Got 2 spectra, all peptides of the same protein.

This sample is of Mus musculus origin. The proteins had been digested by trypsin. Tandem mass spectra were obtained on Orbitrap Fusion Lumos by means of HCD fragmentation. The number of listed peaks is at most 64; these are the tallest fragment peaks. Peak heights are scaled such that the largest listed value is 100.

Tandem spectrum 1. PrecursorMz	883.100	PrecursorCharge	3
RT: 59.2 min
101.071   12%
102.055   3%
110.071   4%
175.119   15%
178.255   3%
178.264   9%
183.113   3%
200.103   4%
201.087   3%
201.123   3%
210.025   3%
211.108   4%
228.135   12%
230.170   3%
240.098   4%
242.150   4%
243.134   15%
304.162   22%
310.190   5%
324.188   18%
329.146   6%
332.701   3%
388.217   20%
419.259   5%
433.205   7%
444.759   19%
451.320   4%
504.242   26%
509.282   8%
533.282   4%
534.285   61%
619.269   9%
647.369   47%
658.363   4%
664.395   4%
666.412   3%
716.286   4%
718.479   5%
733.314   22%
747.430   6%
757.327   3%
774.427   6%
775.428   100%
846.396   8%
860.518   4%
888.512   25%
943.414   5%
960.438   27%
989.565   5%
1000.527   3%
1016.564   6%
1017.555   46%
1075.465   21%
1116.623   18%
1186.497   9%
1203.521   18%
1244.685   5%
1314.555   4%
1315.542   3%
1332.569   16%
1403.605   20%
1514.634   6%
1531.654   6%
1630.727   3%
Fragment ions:
101.071  imm Q
102.055  imm E
175.119  y1
200.103  int(QA)
201.087  int(AE)
228.135  int(VQ)
242.150  int(LQ)
243.134  int(LQ(deam))
304.162  y2
329.146  int(QAE)
419.259  b1
433.205  y3
504.242  y4
534.285  b2
619.269  y5
647.369  b3
716.286  y6-NH3
733.314  y6
747.430  a4
757.327  y13-H2O++
775.428  b4
846.396  y7
860.518  a5
888.512  b5
943.414  y8-NH3
960.438  y8
989.565  a6
1000.527  b6-NH3
1017.555  b6
1075.465  y9
1116.623  b7
1186.497  y10-NH3
1203.521  y10
1244.685  b8
1314.555  y11-H2O
1315.542  y11-NH3
1332.569  y11
1403.605  y12
1514.634  y13-NH3
1531.654  y13
1630.727  y14
Proposed sequence: (tmtpro)-NDLQLQ(deam)VQAEQDNLNDAEER (0.99)

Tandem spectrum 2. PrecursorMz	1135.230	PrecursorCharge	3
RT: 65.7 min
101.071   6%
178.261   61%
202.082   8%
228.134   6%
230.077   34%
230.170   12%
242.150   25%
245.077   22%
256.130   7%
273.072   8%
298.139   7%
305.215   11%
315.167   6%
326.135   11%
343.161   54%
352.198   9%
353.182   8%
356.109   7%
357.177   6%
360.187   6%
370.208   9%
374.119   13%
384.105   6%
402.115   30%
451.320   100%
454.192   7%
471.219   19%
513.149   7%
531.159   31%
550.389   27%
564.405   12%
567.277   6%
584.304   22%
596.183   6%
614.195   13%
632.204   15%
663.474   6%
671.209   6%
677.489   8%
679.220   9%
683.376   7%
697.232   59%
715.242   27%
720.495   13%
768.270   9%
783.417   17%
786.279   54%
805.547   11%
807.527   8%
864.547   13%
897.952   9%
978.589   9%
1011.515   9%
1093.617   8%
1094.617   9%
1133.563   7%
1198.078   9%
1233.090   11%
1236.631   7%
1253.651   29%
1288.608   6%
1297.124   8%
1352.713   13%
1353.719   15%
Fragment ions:
101.071  imm Q
202.082  a2
230.077  b2
305.215  intact tag
315.167  a3
326.135  b3-NH3
343.161  b3
357.177  int(DLQ)
370.208  int(QLQ)
451.320  y1
454.192  b4-NH3
471.219  b4
564.405  y2
567.277  b5-NH3
584.304  b5
677.489  y3
683.376  y8++
783.417  y10++
805.547  y4
897.952  y12++
1011.515  y14++
1233.090  y18++
1288.608  y19-NH3++
1297.124  y19++
Proposed sequence: NDLQLQVQAEQDNLNDAEERC(cam)DQLIK(tmtpro) (0.99)

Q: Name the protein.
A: Myosin-6 (Myh6, Q02566).